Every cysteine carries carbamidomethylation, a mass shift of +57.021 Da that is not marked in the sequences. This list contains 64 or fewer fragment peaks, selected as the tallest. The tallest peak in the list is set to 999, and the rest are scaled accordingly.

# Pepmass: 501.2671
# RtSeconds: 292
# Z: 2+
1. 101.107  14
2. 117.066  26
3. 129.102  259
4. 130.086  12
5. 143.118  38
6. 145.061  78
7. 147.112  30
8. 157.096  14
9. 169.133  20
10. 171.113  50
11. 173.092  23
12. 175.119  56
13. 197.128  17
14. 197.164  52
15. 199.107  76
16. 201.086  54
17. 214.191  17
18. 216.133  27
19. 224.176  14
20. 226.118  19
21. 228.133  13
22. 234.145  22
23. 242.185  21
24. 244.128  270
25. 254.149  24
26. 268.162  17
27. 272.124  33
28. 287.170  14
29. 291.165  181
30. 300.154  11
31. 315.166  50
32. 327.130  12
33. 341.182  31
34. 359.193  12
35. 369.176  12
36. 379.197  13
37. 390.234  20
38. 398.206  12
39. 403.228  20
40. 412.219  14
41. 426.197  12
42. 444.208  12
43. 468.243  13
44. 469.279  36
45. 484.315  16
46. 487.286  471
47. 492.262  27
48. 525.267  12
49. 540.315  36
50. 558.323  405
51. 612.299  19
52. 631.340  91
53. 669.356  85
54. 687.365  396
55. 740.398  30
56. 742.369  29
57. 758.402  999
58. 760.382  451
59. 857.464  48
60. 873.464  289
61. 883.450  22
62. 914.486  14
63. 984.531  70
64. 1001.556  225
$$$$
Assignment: SGVAEAPVGSK
Confidence in the match: confident
Modified residues: none; Precursor error: +0.7 ppm; Matched intensity: 72%; Bonds covered: 10 of 10; Observed mass: 1000.520 Da
Assignments:
imm(K): 101.107
a2: 117.066
y1-18: 129.102
y1-17: 130.086
internal VA-28: 143.118
b2: 145.061
y1: 147.112
internal GV: 157.096
internal PV-28: 169.133
internal VA: 171.113
internal AE-28: 173.092
internal PV: 197.128
internal AE: 201.086
a3: 216.133
b3-18: 226.118
internal GVA: 228.133
y2: 234.145
b3: 244.128
internal PVG: 254.149
internal AEA: 272.124
a4: 287.170
y3: 291.165
internal VAE: 300.154
b4: 315.166
internal PVGS: 341.182
internal AEAP: 369.176
y4: 390.234
b5-18: 426.197
b5: 444.208
y5-18: 469.279
y5: 487.286
precursor-18(2+): 492.262
y6-18: 540.315
y6: 558.323
b7: 612.299
y7-18: 669.356
y7: 687.365
y8-18: 740.398
y8: 758.402
y9: 857.464
y10: 914.486

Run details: The digesting enzyme was trypsin. MS/MS acquired on Orbitrap Fusion Lumos.